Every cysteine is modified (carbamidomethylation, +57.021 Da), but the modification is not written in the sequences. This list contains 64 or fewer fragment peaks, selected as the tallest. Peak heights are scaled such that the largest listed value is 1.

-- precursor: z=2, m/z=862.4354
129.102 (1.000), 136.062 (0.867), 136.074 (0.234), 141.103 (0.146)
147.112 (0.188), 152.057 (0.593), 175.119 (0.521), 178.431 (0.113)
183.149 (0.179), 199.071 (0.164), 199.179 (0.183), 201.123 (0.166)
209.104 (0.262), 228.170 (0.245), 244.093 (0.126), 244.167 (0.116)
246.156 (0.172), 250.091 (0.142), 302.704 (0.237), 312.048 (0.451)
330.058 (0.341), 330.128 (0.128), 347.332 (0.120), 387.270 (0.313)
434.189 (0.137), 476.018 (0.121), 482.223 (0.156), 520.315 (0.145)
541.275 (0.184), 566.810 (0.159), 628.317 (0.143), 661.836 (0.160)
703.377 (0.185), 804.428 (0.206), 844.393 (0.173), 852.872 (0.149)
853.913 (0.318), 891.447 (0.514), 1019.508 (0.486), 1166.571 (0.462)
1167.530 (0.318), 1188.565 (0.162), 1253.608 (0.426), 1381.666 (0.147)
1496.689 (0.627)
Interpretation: KVDQSFQSTSNDVIR 0.99
Chemical formula: C72H118N22O27
Monoisotopic mass: 1722.8537 Da
Matched intensity: 36%
Neutral mass: 1722.856 Da
Residues whose order the peaks leave open: K1-V2, S10-D12, V13-I14
Annotated peaks: 175.12 y1 | 387.27 y3 | 703.38 y6 | 804.43 y7 | 891.45 y8 | 1019.51 y9 | 1166.57 y10 | 1253.61 y11 | 1381.67 y12 | 1496.69 y13 | 228.17 b2 | 853.91 p-NH3 2+

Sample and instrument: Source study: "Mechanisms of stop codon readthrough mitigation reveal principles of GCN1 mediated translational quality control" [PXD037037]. The study's record names Caenorhabditis elegans and Homo sapiens. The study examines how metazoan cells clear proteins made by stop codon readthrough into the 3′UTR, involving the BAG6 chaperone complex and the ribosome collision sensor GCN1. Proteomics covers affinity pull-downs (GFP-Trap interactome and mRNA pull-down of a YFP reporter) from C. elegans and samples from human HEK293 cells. Proteins were subjected to digestion with trypsin. Note that the data were acquired on Q Exactive HF with HCD fragmentation.